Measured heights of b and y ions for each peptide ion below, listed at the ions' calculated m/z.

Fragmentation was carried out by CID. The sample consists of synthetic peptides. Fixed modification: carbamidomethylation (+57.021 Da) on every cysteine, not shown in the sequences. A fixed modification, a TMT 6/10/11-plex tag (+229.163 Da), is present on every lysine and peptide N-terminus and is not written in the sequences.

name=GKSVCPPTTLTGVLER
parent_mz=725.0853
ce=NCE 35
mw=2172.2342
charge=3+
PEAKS
287.192;2% (b1+)
322.728;3% (b2++)
366.244;11% (b3++)
415.779;30% (b4++)
417.246;2% (y3+)
495.794;100% (b5++)
516.314;3% (y4+)
543.811;5% (y10++)
544.320;15% (b6++)
573.336;11% (y5+)
592.338;82% (y11++)
643.371;20% (b8++)
644.450;3% (b2+)
672.353;9% (y12++)
674.383;15% (y6+)
693.894;20% (b9++)
731.482;3% (b3+)
750.436;9% (b10++)
787.467;9% (y7+)
800.960;9% (b11++)
829.471;26% (b12++)
830.550;15% (b4+)
879.005;18% (b13++)
888.515;14% (y8+)
935.547;6% (b14++)
944.032;1% (y15++)
989.563;11% (y9+)
990.581;28% (b5+)
1000.069;12% (b15++)
1086.615;23% (y10+)
1087.633;12% (b6+)
1183.668;50% (y11+)
1184.686;27% (b7+)
1343.699;12% (y12+)
1442.767;2% (y13+)
$$$$

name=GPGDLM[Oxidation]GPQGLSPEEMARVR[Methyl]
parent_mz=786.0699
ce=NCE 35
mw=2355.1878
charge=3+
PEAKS
258.174;1% (y4++)
287.192;5% (b1+)
288.203;4% (y2+)
323.694;8% (y5++)
384.244;2% (b2+)
388.216;14% (y6++)
441.266;3% (b3+)
444.304;2% (y3+)
452.737;2% (y7++)
501.263;11% (y8++)
515.341;3% (y4+)
544.779;8% (y9++)
556.293;91% (b4+)
601.322;7% (y10++)
629.832;10% (y11++)
646.382;5% (y5+)
669.377;16% (b5+)
693.862;3% (y12++)
742.388;24% (y13++)
770.899;30% (y14++)
816.412;18% (b6+)
844.416;4% (y15++)
873.434;15% (b7+)
900.958;100% (y16++)
904.467;7% (y7+)
958.472;3% (y17++)
970.487;6% (b8+)
986.983;3% (y18++)
1001.520;14% (y8+)
1035.003;12% (b18++)
1035.509;28% (y19++)
1084.537;23% (b19++)
1088.552;9% (y9+)
1098.545;17% (b9+)
1155.567;4% (b10+)
1201.636;2% (y10+)
1258.657;3% (y11+)
1268.651;4% (b11+)
1355.683;4% (b12+)
1581.778;2% (b14+)
1710.821;2% (b15+)
$$$$

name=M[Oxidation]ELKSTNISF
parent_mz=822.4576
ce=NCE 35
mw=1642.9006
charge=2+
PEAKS
366.202;1% (y3+)
377.206;4% (b1+)
506.248;10% (b2+)
532.315;5% (b5++)
581.293;9% (y5+)
582.839;10% (b6++)
619.332;7% (b3+)
639.860;58% (b7++)
668.325;4% (y6+)
696.402;100% (b8++)
739.918;56% (b9++)
976.590;5% (b4+)
1025.583;15% (y7+)
1063.622;2% (b5+)
1138.667;22% (y8+)
1164.670;2% (b6+)
1267.710;11% (y9+)
1278.713;2% (b7+)
$$$$

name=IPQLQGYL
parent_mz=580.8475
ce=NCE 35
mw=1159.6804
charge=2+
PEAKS
295.165;25% (y2+)
343.254;83% (b1+)
352.187;50% (y3+)
480.245;58% (y4+)
568.366;58% (b3+)
593.329;17% (y5+)
681.450;42% (b4+)
721.388;42% (y6+)
809.508;92% (b5+)
818.441;75% (y7+)
866.530;100% (b6+)
1029.593;8% (b7+)
$$$$

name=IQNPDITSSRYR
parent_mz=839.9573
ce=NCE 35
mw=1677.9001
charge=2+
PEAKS
338.182;3% (y2+)
343.254;8% (b1+)
471.313;10% (b2+)
494.283;1% (y3+)
581.315;1% (y4+)
585.356;20% (b3+)
668.347;3% (y5+)
671.370;4% (b10++)
682.409;4% (b4+)
752.901;18% (b11++)
769.395;3% (y6+)
797.435;100% (b5+)
882.479;56% (y7+)
910.520;7% (b6+)
997.506;1% (y8+)
1011.567;4% (b7+)
1094.559;8% (y9+)
1098.599;2% (b8+)
1185.631;1% (b9+)
1208.602;3% (y10+)
1336.660;3% (y11+)
1341.732;2% (b10+)
1504.796;5% (b11+)
$$$$

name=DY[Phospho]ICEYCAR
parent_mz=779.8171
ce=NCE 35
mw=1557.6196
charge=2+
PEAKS
246.156;5% (y2+)
345.197;26% (b1+)
406.187;23% (y3+)
429.665;1% (y6++)
569.250;100% (y4+)
588.227;19% (b2+)
698.293;24% (y5+)
701.311;61% (b3+)
858.323;30% (y6+)
861.342;22% (b4+)
971.407;20% (y7+)
990.384;96% (b5+)
1153.447;50% (b6+)
1214.437;31% (y8+)
1313.478;14% (b7+)
1384.515;25% (b8+)
$$$$

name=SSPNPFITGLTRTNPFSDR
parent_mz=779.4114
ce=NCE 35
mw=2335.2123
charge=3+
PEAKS
317.202;5% (b1+)
377.178;2% (y3+)
404.234;8% (b2+)
501.287;1% (b3+)
547.273;1% (y9++)
615.330;36% (b4+)
621.299;10% (y5+)
632.326;4% (y11++)
682.849;3% (y12++)
712.383;2% (b5+)
735.342;5% (y6+)
739.392;3% (y13++)
750.922;3% (b12++)
801.446;4% (b13++)
836.390;9% (y7+)
858.468;16% (b14++)
859.451;23% (b6+)
861.452;10% (y15++)
906.994;2% (b15++)
918.474;1% (y16++)
967.000;27% (y17++)
972.535;8% (b7+)
980.528;7% (b16++)
1010.516;16% (y18++)
1024.044;2% (b17++)
1073.583;10% (b8+)
1081.558;100% (b18++)
1093.538;1% (y9+)
1130.604;2% (b9+)
1243.688;1% (b10+)
$$$$

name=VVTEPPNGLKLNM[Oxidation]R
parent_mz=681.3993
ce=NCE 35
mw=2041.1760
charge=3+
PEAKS
329.239;22% (b1+)
428.307;11% (b2+)
538.826;11% (y7++)
658.397;100% (b4+)
692.900;78% (y10++)
747.458;11% (b10++)
857.480;33% (y13++)
861.022;11% (b12++)
$$$$